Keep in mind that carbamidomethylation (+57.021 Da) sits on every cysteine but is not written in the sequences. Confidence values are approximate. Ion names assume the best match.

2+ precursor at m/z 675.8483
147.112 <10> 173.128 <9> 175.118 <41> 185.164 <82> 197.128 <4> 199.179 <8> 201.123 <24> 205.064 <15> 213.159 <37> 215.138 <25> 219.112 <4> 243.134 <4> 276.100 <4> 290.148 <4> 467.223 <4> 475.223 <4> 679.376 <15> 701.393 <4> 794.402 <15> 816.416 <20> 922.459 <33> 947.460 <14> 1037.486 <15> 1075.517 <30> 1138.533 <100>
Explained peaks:
175.118  y1+
467.223  y3+
679.376  y5+
794.402  y6+
922.459  y8+
1037.486  y9+
1138.533  y10+
213.159  b2+
185.164  a2+
197.128  internal IT-H2O
215.138  internal IT
Top hit: VITDGADLVYER
Match confidence: 99%
Also possible: -
Elemental formula: C59H95N15O21; Calculated mass: 1349.6827 Da; Error: -0.5 ppm; Intensity explained: 71%; Bond coverage: 7 of 11; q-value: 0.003; Precursor neutral mass: 1349.682 Da

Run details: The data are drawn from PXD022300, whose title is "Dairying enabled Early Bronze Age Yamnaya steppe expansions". Experimental condition: organism: Homo sapiens; material: dental calculus (ancient). Protease for the digest: trypsin. Measured on Q Exactive HF.